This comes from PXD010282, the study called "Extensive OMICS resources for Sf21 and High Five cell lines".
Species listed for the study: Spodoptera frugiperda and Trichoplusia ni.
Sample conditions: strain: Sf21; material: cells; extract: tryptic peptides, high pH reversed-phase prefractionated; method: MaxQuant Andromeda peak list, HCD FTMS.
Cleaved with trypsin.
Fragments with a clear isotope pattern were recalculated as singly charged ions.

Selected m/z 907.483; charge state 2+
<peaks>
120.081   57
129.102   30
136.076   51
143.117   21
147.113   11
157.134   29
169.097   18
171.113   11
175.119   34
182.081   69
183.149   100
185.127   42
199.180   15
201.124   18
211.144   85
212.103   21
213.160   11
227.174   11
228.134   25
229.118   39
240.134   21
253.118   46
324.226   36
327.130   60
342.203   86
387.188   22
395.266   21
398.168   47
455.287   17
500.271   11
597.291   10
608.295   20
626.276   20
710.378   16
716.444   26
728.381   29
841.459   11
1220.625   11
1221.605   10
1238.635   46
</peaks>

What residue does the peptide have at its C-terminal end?
The residue is tyrosine (Y).

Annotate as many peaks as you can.
136.076: immonium Y; 182.081: y1+; 201.124: a2+; 229.118: b2+; 253.118: y2+; 324.226: internal-PIL; 327.130: internal-PND; 342.203: b3+; 387.188: internal-LGTD; 395.266: internal-APIL; 398.168: internal-PNDA; 455.287: b4+; 710.378: b7-H2O+; 728.381: b7+; 841.459: b8+; 1220.625: b12-H2O+; 1221.605: b12-NH3+; 1238.635: b12+

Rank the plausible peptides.
LDILGTDLPNDAPILAY
ID confidence: 0.99
Other candidates: none close

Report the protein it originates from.
Kynurenine formamidase isoform X1 (LOC118262952, A0A9R0CVK1, Spodoptera frugiperda), residues 102 to 118.

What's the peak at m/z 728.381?
That peak, m/z 728.381, is b7+: the first 7 residues (LDILGTD), charge 1+.

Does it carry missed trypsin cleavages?
None were missed.

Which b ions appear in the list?
b2, b3, b4, b7, b8 and b12.